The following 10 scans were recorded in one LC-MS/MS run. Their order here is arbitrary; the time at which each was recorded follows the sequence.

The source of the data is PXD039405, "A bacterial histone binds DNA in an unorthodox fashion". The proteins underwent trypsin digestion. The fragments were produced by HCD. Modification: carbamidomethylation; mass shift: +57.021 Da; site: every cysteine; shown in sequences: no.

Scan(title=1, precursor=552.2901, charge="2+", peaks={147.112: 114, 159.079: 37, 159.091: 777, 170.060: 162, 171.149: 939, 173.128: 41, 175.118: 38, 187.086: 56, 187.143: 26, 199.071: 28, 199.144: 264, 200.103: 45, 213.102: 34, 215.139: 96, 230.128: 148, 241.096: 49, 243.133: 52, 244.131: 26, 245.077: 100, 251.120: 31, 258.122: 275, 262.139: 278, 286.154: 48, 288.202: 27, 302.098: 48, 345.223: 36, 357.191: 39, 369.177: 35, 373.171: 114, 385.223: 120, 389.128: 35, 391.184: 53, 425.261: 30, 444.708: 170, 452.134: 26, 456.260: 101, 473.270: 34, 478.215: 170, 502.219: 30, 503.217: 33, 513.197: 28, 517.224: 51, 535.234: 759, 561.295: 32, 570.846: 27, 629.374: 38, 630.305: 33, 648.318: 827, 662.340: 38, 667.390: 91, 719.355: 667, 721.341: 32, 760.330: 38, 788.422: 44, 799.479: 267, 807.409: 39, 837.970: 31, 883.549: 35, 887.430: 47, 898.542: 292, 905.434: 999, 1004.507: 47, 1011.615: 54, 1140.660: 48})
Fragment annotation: 147.112 = y1, 159.091 = Imm-W, 171.149 = a2, 199.144 = b2, 230.128 = WA-CO internal, 244.131 = y2-H2O, 245.077 = ED internal, 258.122 = WA internal, 262.139 = y2, 286.154 = VW internal, 357.191 = VWA internal, 373.171 = y3-H2O, 385.223 = b3, 389.128 = GSED internal, 391.184 = y3, 444.708 = y8-NH3²⁺, 456.260 = b4, 478.215 = y4, 517.224 = y5-H2O, 535.234 = y5, 630.305 = y6-H2O, 648.318 = y6, 719.355 = y7, 887.430 = y8-H2O, 905.434 = y8, 1004.507 = y9
Peptide candidates: {"VVWAIGSEDK": 0.99}
Probably co-isolated: VGDEIEIVGIRPTQK [z=3] - 473.270 = y4, 629.374 = y5, 799.479 = y7, 898.542 = y8
tR = 87.7 min

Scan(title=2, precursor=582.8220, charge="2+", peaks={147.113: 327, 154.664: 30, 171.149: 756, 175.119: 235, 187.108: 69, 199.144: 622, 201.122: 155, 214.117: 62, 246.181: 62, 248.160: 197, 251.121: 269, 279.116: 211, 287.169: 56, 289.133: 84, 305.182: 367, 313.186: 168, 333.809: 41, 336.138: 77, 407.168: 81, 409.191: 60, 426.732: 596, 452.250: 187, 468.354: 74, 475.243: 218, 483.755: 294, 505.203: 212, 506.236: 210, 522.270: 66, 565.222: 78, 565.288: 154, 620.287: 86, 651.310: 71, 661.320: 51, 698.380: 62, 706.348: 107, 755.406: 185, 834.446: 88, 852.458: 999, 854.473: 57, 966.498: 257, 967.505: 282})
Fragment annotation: 147.113 = y1, 171.149 = a2, 199.144 = b2, 201.122 = VT internal, 214.117 = VN internal, 246.181 = y2, 313.186 = b3, 407.168 = PGDH internal, 426.732 = y8²⁺, 475.243 = y9-NH3²⁺, 483.755 = y9²⁺, 506.236 = PGDHV internal, 698.380 = y6, 755.406 = y7, 834.446 = y8-H2O, 852.458 = y8, 966.498 = y9, 967.505 = y9 13C
Peptide candidates: {"VVNPGDHVTVK": 0.99}
tR = 44.5 min

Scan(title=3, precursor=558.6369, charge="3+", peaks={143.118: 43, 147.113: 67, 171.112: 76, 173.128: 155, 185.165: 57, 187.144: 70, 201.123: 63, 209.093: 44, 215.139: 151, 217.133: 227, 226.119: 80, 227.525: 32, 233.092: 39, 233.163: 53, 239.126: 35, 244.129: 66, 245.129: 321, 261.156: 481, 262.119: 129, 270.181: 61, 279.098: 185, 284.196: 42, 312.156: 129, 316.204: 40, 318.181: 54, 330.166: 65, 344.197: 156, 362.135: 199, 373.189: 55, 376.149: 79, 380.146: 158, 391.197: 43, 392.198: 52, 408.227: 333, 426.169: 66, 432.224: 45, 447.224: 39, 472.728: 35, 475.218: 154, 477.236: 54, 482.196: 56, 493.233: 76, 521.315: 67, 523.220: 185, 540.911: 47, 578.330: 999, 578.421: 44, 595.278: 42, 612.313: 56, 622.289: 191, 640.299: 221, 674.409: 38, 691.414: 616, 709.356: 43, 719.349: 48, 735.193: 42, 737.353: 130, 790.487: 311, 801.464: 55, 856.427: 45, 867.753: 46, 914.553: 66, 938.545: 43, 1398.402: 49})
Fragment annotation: 143.118 = IG-CO internal, 147.113 = y1, 171.112 = IG internal, 187.144 = TL-CO internal, 215.139 = TL internal, 217.133 = FP-CO internal, 244.129 = y2-NH3, 245.129 = FP internal, 261.156 = y2, 262.119 = FN internal, 270.181 = VIG internal, 279.098 = b2, 284.196 = IGL internal, 312.156 = DTL-H2O internal, 318.181 = GLF internal, 330.166 = DTL internal, 344.197 = PFV internal, 362.135 = b3-H2O, 380.146 = b3, 391.197 = y3-NH3, 392.198 = FPF internal, 408.227 = y3, 432.224 = GLFN internal, 475.218 = b4-H2O, 477.236 = DTLF internal, 493.233 = b4, 521.315 = y4, 578.330 = y5, 622.289 = b5-H2O, 640.299 = b5, 691.414 = y6, 709.356 = a6, 719.349 = b6-H2O, 737.353 = b6, 790.487 = y7
Peptide candidates: {"YDTLFPFVIGLFNK": 0.99}
tR = 144.6 min

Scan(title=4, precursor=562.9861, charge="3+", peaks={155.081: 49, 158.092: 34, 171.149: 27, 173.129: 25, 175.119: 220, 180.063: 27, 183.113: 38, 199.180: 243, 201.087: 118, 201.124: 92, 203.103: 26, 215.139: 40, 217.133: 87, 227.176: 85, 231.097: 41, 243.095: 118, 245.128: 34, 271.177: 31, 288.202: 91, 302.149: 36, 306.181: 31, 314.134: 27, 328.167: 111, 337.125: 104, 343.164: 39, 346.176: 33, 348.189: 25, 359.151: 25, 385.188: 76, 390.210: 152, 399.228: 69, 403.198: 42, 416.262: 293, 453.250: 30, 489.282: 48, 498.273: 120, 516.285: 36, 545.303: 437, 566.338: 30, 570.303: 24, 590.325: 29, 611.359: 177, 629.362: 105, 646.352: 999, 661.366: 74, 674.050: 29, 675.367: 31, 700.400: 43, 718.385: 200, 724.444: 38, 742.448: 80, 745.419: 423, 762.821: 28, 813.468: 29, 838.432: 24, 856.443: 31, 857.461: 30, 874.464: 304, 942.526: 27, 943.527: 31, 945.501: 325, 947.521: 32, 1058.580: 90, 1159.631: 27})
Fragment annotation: 155.081 = GP internal, 158.092 = y1-NH3, 173.129 = VT-CO internal, 175.119 = y1, 183.113 = VT-H2O internal, 199.180 = a2, 201.087 = AE internal, 201.124 = VT internal, 203.103 = TE-CO internal, 215.139 = TL internal, 217.133 = PF-CO internal, 227.176 = b2, 231.097 = TE internal, 245.128 = PF internal, 271.177 = y2-NH3, 288.202 = y2, 302.149 = GPF internal, 328.167 = PFT-H2O internal, 346.176 = PFT internal, 403.198 = GPFT internal, 416.262 = y3, 545.303 = y4, 611.359 = b6-H2O, 629.362 = b6, 646.352 = y5, 724.444 = b7-H2O, 742.448 = b7, 745.419 = y6, 856.443 = y7-H2O, 874.464 = y7, 942.526 = b9, 943.527 = b9 13C, 945.501 = y8, 1058.580 = y9, 1159.631 = y10
Peptide candidates: {"ILGPFTLAEVTEQLR": 0.99}
tR = 133.8 min

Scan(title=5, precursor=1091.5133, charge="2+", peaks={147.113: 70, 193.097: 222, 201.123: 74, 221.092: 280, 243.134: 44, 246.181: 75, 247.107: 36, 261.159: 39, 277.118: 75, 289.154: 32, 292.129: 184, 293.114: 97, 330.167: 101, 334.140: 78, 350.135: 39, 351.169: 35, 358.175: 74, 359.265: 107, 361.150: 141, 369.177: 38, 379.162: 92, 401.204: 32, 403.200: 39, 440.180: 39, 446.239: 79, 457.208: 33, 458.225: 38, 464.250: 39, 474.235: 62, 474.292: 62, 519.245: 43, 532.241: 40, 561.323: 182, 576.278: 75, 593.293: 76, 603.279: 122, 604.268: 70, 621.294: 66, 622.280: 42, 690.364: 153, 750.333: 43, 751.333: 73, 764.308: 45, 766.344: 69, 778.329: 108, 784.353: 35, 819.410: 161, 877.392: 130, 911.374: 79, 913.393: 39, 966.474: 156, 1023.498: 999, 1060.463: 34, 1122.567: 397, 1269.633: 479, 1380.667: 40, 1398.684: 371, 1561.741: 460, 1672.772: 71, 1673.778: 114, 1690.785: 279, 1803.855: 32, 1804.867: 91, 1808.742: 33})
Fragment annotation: 147.113 = y1, 193.097 = a2, 201.123 = SL internal, 221.092 = b2, 243.134 = LE internal, 246.181 = y2, 277.118 = EF internal, 292.129 = b3, 293.114 = EY internal, 330.167 = SLE internal, 334.140 = GFE internal, 351.169 = a4, 359.265 = y3, 361.150 = b4-H2O, 379.162 = b4, 401.204 = ASLE internal, 440.180 = YEF internal, 474.235 = b5-H2O, 474.292 = y4, 561.323 = y5, 593.293 = a6, 603.279 = b6-H2O, 621.294 = b6, 690.364 = y6, 766.344 = b7-H2O, 784.353 = b7, 819.410 = y7, 913.393 = b8, 966.474 = y8, 1023.498 = y9, 1060.463 = b9, 1122.567 = y10, 1269.633 = y11, 1380.667 = y12-H2O, 1398.684 = y12, 1561.741 = y13, 1672.772 = y14-H2O, 1673.778 = y14-H2O 13C, 1690.785 = y14, 1803.855 = y15
Peptide candidates: {"GYASLEYEFVGFEESDLVK": 0.99}
tR = 133.0 min

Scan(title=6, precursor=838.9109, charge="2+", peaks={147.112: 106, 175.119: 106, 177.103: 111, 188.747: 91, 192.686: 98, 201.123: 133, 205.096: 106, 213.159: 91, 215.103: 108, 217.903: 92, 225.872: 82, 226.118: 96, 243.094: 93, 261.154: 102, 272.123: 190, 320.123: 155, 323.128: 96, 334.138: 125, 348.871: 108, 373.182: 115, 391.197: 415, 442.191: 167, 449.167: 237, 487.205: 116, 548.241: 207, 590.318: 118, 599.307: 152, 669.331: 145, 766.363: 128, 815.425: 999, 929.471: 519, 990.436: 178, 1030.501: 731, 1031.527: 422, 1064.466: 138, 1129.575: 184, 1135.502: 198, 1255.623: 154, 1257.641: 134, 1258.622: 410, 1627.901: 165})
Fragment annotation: 147.112 = y1, 177.103 = GF-CO internal, 201.123 = VT internal, 205.096 = GF internal, 215.103 = b2, 226.118 = PQ internal, 261.154 = y2, 272.123 = b3, 320.123 = DGF internal, 334.138 = GFE internal, 442.191 = PQTD internal, 449.167 = DGFE internal, 548.241 = b5, 590.318 = y5, 815.425 = y7, 929.471 = y8, 1030.501 = y9, 1129.575 = y10, 1258.622 = y11
Peptide candidates: {"VDGFEVTNPQTDLNK": 0.99}
tR = 93.6 min

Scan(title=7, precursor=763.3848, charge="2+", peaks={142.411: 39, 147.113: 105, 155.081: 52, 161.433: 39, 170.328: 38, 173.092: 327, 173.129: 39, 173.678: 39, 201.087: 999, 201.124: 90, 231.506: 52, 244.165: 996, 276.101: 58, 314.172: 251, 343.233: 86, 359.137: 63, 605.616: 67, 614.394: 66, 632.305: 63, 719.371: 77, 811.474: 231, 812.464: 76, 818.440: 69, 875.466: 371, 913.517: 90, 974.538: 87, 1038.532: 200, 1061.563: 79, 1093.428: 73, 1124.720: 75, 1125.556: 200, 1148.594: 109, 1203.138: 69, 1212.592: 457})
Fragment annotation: 147.113 = y1, 173.092 = a2, 173.129 = IS-CO internal, 201.087 = b2, 201.124 = IS internal, 244.165 = y2, 276.101 = QM(+15.99) internal, 314.172 = b3, 343.233 = y3, 719.371 = y6, 818.440 = y7, 875.466 = y8, 1038.532 = y9, 1061.563 = y10-CH4SO, 1125.556 = y10, 1148.594 = y11-CH4SO, 1212.592 = y11
Peptide candidates: {"AEISSYGVQM(+15.99)TVPK": 0.99}
tR = 75.0 min

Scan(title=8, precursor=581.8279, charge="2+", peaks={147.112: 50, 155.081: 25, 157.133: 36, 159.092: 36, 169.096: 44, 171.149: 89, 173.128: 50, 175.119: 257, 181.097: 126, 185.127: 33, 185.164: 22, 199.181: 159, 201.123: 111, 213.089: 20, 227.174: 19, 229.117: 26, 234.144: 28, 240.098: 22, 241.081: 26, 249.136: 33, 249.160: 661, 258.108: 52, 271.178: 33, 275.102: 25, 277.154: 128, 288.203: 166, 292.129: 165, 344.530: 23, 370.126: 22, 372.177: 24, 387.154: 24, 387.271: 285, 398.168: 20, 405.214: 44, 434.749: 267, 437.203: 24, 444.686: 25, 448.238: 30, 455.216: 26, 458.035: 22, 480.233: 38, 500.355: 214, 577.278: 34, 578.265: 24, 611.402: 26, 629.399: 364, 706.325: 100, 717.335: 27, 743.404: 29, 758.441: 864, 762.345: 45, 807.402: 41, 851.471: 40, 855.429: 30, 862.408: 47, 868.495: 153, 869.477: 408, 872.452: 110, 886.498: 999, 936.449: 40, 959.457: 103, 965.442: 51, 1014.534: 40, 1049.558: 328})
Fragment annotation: 175.119 = y1, 240.098 = QE-H2O internal, 249.160 = a2, 258.108 = QE internal, 271.178 = y2-NH3, 277.154 = b2, 288.203 = y2, 292.129 = YQ internal, 372.177 = EEI internal, 387.154 = QEE internal, 387.271 = y3, 405.214 = b3, 434.749 = y7-H2O²⁺, 500.355 = y4, 629.399 = y5, 758.441 = y6, 868.495 = y7-H2O, 869.477 = y7-NH3, 886.498 = y7, 1049.558 = y8
Peptide candidates: {"IYQEEIVLR": 0.99}
tR = 86.7 min

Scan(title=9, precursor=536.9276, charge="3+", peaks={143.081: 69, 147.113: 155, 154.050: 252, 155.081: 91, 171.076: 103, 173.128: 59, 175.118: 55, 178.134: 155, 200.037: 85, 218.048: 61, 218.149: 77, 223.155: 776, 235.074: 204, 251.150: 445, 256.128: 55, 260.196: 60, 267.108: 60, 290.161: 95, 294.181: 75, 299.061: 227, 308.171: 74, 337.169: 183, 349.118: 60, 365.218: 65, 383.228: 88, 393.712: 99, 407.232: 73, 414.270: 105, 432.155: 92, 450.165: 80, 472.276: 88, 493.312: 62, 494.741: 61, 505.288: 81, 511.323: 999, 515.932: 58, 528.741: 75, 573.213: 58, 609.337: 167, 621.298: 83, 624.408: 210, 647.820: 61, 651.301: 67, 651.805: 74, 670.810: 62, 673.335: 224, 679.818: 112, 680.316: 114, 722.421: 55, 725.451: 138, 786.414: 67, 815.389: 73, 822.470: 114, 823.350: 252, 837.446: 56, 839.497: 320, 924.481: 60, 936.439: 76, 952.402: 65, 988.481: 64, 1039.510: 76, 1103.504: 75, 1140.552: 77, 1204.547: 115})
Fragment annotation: 147.113 = y1, 223.155 = a2, 251.150 = b2, 256.128 = GPT internal, 260.196 = y2, 290.161 = b3-H2O, 308.171 = b3, 337.169 = y5²⁺, 393.712 = y6²⁺, 407.232 = y3, 472.276 = y4-CH4SO, 494.741 = y8²⁺, 609.337 = y5-CH4SO, 621.298 = b6, 647.820 = y12-CH4SO²⁺, 651.301 = y11²⁺, 651.805 = y11²⁺ 13C, 670.810 = y12-H2O²⁺, 673.335 = y5, 679.818 = y12²⁺, 680.316 = y12²⁺ 13C, 722.421 = y6-CH4SO, 786.414 = y6, 823.350 = b8, 837.446 = y7-CH4SO, 924.481 = y8-CH4SO, 936.439 = b9, 988.481 = y8, 1039.510 = y9-CH4SO, 1103.504 = y9, 1140.552 = y10-CH4SO, 1204.547 = y10
Peptide candidates: {"HIGPTDSDIHEM(+15.99)LK": 0.99}
Probably co-isolated: SM(+15.99)NTLPPVAK [z=2] - 218.149 = y2, 235.074 = b2, 349.118 = b3, 414.270 = y4, 450.165 = b4, 511.323 = y5, 624.408 = y6, 725.451 = y7, 839.497 = y8
tR = 53.7 min

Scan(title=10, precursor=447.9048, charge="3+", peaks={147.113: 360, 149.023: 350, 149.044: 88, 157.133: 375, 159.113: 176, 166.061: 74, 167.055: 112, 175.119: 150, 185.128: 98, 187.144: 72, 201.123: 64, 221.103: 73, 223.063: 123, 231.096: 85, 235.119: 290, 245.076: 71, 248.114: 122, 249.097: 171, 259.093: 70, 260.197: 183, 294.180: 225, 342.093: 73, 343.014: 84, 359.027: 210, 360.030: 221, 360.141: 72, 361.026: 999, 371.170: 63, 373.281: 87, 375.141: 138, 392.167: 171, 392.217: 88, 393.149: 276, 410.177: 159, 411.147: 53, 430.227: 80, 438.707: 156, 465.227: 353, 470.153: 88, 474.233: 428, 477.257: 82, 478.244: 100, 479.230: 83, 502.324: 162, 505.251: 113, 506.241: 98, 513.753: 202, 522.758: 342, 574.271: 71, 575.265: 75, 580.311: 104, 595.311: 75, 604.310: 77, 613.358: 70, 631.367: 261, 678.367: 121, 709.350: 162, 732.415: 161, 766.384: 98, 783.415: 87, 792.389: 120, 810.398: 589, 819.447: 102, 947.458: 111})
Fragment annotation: 147.113 = y1, 187.144 = y3²⁺, 248.114 = b2-H2O, 249.097 = b2-NH3, 260.197 = y2, 360.141 = TEE internal, 373.281 = y3, 392.167 = b4-H2O, 393.149 = b4-NH3, 410.177 = b4, 502.324 = y4, 505.251 = b5-H2O, 506.241 = b5-NH3, 613.358 = y5-H2O, 631.367 = y5, 732.415 = y6, 819.447 = y7
Peptide candidates: {"QHSGLSTEELLK": 0.99}
Probably co-isolated: ALDPHTELYER [z=3] - 175.119 = y1, 185.128 = b2, 580.311 = y4, 709.350 = y5, 810.398 = y6, 947.458 = y7
tR = 64.2 min